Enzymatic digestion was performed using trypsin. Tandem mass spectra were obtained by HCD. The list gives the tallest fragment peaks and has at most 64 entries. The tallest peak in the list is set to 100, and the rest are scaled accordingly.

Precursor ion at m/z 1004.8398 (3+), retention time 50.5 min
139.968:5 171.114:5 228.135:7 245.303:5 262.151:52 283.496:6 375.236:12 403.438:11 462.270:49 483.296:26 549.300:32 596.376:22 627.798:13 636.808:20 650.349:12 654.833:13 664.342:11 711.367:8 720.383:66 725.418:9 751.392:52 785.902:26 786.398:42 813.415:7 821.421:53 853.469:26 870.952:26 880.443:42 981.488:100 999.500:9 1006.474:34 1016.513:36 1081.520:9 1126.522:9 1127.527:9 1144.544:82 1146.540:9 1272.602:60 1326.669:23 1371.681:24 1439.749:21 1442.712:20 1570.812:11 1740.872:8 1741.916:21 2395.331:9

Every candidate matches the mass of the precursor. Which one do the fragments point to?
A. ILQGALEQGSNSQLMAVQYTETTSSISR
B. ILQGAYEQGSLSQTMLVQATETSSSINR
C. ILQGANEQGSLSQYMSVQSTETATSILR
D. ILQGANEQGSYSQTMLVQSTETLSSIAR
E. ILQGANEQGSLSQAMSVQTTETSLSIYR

Which one? A, ILQGALEQGSNSQLMAVQYTETTSSISR. Matched b and y fragment ions: 21 for A, 1 for B, 2 for C, 1 for D and 2 for E.

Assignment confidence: almost certain
Peak annotations: {"y2": 262.15, "y3": 375.24, "y4": 462.27, "y5": 549.30, "y6": 650.35, "y7": 751.39, "y8": 880.44, "y9": 981.49, "y10": 1144.54, "y11": 1272.60, "y11^2": 636.81, "y12": 1371.68, "y13": 1442.71, "b5": 483.30, "b6": 596.38, "b7": 725.42, "b8": 853.47, "b13": 1326.67, "b14": 1439.75, "b15": 1570.81, "b17": 1740.87, "y10-H2O": 1126.52, "y10-NH3": 1127.53, "y11-H2O^2": 627.80, "y18-H2O^2": 999.50, "AV internal": 171.11, "VQ internal": 228.14}